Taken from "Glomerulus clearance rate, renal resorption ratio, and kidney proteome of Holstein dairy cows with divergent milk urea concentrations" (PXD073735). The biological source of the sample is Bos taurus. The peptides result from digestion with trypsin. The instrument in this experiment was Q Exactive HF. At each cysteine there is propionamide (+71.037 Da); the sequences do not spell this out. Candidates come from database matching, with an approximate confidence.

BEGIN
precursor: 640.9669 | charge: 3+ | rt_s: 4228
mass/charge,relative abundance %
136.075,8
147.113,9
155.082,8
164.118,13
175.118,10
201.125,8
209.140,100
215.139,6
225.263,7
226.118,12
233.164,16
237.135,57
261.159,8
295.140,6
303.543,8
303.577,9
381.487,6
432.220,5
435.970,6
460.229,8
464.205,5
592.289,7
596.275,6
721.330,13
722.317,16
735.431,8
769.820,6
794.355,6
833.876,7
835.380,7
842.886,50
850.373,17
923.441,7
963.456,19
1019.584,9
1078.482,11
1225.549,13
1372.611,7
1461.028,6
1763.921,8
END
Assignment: HVPGASFFDIEECRDK
Confidence: 99%
Modified residues: only the fixed ones
Monoisotopic mass: 1919.8836 Da
Precursor mass error: -2.5 ppm
Explained intensity: 63%
Cleavages seen: 10 of 15
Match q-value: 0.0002
From protein: Thiosulfate sulfurtransferase (TST, P00586)
Protein positions: 52-67
Measured neutral mass: 1919.879 Da
What each peak is:
147.113 y1
592.289 y4
721.330 y5
850.373 y6
963.456 y7
1078.482 y8
1225.549 y9
1372.611 y10
794.355 y13^2+
842.886 y14^2+
237.135 b2
833.876 y14-18^2+
209.140 a2
155.082 PG internal
226.118 PGA internal